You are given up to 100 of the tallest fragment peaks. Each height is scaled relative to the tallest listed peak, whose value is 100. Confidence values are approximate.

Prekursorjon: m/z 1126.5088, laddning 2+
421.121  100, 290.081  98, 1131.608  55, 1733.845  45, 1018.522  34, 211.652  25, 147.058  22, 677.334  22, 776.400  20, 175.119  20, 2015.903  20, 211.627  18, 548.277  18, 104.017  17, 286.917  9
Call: C[+71.0371]DMVDDEELLELVEME[+14.0157]VR, 35%; or C[+71.0371]DMVDDEELLELVE[+14.0157]MEVR, 5%; or other, 60%
The site of the modification is ambiguous.
Peak annotations, taking the likeliest candidate: [(175.12, "y1"), (677.33, "y5"), (776.40, "y6"), (1018.52, "y8"), (1131.61, "y9"), (290.08, "b2"), (421.12, "b3"), (147.06, "a1")]

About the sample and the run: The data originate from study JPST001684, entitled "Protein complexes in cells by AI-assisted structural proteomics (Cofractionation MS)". Sample origin: Bacillus subtilis subsp. subtilis str. 168. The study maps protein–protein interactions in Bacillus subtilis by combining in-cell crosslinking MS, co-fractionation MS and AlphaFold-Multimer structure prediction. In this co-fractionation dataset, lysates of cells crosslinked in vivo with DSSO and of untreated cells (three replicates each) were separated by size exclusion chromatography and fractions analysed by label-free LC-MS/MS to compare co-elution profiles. The sample: strain: 168. Proteolysis was carried out with trypsin. Instrument = Q Exactive.